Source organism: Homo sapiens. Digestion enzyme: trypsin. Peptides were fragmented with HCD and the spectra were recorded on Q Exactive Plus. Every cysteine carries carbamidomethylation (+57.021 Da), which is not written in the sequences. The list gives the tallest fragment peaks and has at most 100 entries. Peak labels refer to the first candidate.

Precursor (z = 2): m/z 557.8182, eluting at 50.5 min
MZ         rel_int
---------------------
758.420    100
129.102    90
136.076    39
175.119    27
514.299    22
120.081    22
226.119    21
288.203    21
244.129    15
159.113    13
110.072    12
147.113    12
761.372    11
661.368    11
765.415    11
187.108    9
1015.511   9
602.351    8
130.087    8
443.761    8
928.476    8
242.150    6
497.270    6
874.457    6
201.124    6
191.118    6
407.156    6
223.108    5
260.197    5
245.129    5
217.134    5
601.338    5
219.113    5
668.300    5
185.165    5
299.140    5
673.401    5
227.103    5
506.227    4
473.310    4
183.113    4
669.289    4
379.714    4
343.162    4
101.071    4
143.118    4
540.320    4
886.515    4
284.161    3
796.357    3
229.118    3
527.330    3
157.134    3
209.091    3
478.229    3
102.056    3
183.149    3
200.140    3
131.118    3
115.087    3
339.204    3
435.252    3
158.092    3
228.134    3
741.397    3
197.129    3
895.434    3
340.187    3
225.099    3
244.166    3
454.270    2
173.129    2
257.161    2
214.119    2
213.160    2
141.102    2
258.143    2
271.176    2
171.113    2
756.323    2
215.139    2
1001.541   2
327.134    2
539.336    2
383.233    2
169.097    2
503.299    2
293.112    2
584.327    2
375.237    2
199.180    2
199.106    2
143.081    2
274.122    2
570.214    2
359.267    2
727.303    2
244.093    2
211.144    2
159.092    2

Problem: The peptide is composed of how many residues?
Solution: A total of 9 residues.

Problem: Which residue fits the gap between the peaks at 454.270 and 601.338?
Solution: The spacing comes out at 147.068. That corresponds to phenylalanine (F), residue mass 147.068.

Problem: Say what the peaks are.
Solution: 102.056 [immonium E] | 120.081 [immonium F] | 158.092 [y(1)-NH3] | 175.119 [y(1)] | 201.124 [a(2)] | 229.118 [b(2)] | 271.176 [y(2)-NH3] | 288.203 [y(2)] | 339.204 [b(3)-H2O] | 340.187 [b(3)-NH3] | 379.714 [y(6)²⁺] | 435.252 [y(7)-NH3²⁺] | 443.761 [y(7)²⁺] | 454.270 [b(4)] | 497.270 [y(4)-NH3] | 514.299 [y(4)] | 601.338 [b(5)] | 661.368 [y(5)] | 741.397 [y(6)-NH3] | 758.420 [y(6)] | 886.515 [y(7)] | 1001.541 [y(8)]

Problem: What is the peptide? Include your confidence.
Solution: LDKPFPELR, probability 0.99

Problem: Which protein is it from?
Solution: NEDD8-activating enzyme E1 regulatory subunit (NAE1, Q13564), residues 185 to 193.

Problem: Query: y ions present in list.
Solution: y1, y2, y4, y5, y6, y7 and y8.